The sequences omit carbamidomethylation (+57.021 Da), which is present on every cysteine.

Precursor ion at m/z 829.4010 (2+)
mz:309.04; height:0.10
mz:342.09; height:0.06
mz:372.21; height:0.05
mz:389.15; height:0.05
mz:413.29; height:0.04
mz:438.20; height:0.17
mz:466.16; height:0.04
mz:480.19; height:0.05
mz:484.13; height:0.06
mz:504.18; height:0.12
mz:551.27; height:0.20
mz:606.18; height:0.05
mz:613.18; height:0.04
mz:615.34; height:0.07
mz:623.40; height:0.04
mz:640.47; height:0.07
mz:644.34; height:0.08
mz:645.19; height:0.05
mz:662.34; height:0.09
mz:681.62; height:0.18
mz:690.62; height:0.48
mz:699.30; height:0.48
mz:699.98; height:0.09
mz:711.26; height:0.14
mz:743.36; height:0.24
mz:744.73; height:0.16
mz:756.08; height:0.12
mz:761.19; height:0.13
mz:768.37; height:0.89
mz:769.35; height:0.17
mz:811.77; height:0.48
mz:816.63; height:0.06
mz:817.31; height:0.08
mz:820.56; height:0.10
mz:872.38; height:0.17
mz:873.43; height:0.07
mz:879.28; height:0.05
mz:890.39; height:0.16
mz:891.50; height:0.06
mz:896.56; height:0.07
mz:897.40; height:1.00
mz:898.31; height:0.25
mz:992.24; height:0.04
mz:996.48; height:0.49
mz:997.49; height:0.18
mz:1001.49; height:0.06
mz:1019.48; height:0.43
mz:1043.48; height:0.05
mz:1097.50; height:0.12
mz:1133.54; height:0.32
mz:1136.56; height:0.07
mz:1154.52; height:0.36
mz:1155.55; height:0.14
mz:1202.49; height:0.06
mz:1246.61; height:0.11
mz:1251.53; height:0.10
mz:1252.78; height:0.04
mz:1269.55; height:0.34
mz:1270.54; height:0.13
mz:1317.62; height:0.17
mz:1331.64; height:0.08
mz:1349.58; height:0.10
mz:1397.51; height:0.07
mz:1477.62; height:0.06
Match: FLQDGTVEGCLEQR[Label:13C(6)]
Conf.: 0.99
Also possible: none close
Mods: a heavy SILAC label on R14; Formula: C63[13C]6H110N20O25S; Calculated mass: 1656.7873 Da; Share of listed intensity explained: 66%; Bonds covered: 13 of 13; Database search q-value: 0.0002; Protein match: C2 domain-containing protein 5 (C2CD5, Q86YS7); Species: Homo sapiens
Peak annotations: 309.04 (y2); 372.21 (b3-NH3); 389.15 (b3); 438.20 (y3); 504.18 (b4); 551.27 (y4); 644.34 (b6-H2O); 662.34 (b6); 699.30 (y12^2); 711.26 (y5); 743.36 (b7-H2O); 756.08 (y13^2); 768.37 (y6); 769.35 (y6+i); 820.56 (precursor-H2O^2); 872.38 (b8-H2O); 879.28 (y7-H2O); 890.39 (b8); 891.50 (b8+i); 897.40 (y7); 898.31 (y7+i); 996.48 (y8); 997.49 (y8+i); 1097.50 (y9); 1136.56 (y10-H2O); 1154.52 (y10); 1155.55 (y10+i); 1202.49 (b11-H2O); 1251.53 (y11-H2O); 1269.55 (y11); 1270.54 (y11+i); 1331.64 (b12-H2O); 1349.58 (b12); 1397.51 (y12); 1477.62 (b13)

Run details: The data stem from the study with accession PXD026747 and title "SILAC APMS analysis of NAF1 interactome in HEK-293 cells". Organism of origin: Homo sapiens. Recorded for this sample: strain: Flp-In T-REx 293; material: cells; time: 3 h induction. Digestion protease: trypsin. Acquisition was done on LTQ Orbitrap Elite. The fragment scans are low resolution (about ±0.5 m/z).